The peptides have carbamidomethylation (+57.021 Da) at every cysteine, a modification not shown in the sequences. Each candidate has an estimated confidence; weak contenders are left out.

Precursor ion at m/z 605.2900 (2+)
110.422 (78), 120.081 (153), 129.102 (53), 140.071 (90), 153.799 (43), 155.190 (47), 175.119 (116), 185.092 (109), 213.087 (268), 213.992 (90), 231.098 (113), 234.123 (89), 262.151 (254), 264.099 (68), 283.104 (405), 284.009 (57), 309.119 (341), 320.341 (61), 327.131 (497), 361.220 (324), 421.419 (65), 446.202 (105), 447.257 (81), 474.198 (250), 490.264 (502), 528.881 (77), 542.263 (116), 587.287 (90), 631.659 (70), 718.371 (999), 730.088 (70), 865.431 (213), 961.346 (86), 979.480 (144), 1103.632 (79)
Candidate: ETNFLDEVSR
Confidence: near certain, 99%
Modified residues: none
Elemental formula: C51H80N14O20
Matched intensity: 63%
Bond coverage: 7 of 9
Protein match: PSME3-interacting protein (PSME3IP1, Q9GZU8)
Observed mass: 1208.565 Da
Stretches of unproven order: E1-T2, L5-D6
Matched peaks:
110.422 78 n/a
120.081 153 immonium F
129.102 53 n/a
140.071 90 n/a
153.799 43 n/a
155.190 47 n/a
175.119 116 y1
185.092 109 n/a
213.087 268 b2-18
213.992 90 n/a
231.098 113 b2
234.123 89 n/a
262.151 254 y2
264.099 68 n/a
283.104 405 n/a
284.009 57 n/a
309.119 341 n/a
320.341 61 n/a
327.131 497 b3-18
361.220 324 y3
421.419 65 n/a
446.202 105 n/a
447.257 81 n/a
474.198 250 b4-18
490.264 502 y4
528.881 77 n/a
542.263 116 n/a
587.287 90 b5-18
631.659 70 n/a
718.371 999 y6
730.088 70 n/a
865.431 213 y7
961.346 86 n/a
979.480 144 y8
1103.632 79 n/a

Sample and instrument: Source species: Homo sapiens. The experiment used HCD for fragmentation.